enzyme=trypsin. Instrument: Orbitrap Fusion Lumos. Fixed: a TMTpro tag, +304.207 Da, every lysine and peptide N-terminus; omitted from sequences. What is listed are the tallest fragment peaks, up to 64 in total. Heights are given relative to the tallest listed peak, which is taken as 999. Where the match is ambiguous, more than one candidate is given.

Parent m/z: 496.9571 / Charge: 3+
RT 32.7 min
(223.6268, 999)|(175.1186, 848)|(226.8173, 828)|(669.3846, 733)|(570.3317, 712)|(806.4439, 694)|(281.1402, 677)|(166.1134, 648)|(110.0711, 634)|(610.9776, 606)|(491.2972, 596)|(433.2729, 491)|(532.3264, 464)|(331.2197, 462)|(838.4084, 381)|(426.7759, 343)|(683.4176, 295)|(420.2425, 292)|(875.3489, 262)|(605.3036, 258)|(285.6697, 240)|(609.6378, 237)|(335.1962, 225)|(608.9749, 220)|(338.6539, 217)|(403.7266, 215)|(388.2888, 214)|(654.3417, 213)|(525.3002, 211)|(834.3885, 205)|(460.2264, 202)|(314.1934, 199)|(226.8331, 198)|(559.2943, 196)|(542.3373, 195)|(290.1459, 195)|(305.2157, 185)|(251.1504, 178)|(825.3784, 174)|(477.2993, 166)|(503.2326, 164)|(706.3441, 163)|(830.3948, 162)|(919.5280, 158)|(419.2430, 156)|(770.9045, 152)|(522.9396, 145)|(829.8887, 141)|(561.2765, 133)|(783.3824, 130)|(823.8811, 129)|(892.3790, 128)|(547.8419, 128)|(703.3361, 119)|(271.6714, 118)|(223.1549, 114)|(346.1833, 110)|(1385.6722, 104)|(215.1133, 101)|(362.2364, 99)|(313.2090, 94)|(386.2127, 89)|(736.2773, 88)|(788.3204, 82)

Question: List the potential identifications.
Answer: QHIHHLIMR, probability 99%

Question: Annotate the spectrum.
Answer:
  175.1186 y1
  419.2430 y3
  532.3264 y4
  669.3846 y5
  335.1962 y5^2+
  806.4439 y6
  403.7266 y6^2+
  919.5280 y7
  433.2729 b1
  570.3317 b2
  285.6697 b2^2+
  683.4176 b3
  542.3373 a2
  110.0711 immonium H
  305.2157 intact tag

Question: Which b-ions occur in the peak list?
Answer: b1, b2 and b3.